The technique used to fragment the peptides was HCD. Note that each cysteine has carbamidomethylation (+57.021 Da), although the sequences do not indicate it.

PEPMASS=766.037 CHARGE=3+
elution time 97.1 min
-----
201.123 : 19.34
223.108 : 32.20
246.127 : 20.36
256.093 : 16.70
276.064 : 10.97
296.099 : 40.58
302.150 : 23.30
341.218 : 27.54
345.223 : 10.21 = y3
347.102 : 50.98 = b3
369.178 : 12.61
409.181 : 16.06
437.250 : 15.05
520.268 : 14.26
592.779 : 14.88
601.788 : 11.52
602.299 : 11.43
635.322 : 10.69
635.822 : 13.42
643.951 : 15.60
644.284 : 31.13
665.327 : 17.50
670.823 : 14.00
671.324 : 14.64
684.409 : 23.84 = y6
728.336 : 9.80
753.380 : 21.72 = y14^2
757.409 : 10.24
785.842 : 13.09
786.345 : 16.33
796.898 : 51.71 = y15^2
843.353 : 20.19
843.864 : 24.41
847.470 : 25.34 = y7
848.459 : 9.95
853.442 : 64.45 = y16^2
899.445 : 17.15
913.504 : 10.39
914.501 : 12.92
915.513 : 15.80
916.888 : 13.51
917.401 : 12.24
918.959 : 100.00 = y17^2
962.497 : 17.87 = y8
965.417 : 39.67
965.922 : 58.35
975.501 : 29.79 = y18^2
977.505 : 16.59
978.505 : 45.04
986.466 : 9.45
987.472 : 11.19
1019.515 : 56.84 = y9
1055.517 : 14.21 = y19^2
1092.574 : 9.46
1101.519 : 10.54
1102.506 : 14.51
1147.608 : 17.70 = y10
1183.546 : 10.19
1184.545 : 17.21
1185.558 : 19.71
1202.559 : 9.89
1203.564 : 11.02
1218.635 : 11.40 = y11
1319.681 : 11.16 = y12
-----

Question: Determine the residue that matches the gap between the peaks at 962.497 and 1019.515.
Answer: Peak-to-peak difference 57.018; matches glycine (G), residue mass 57.021.

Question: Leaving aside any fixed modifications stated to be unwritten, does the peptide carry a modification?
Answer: None.

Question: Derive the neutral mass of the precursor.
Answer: In daltons, 2295.089, from (m/z − 1.00728) × 3.

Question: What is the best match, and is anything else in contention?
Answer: ADCIMLSGETAKGDYPLEAVR - 0.99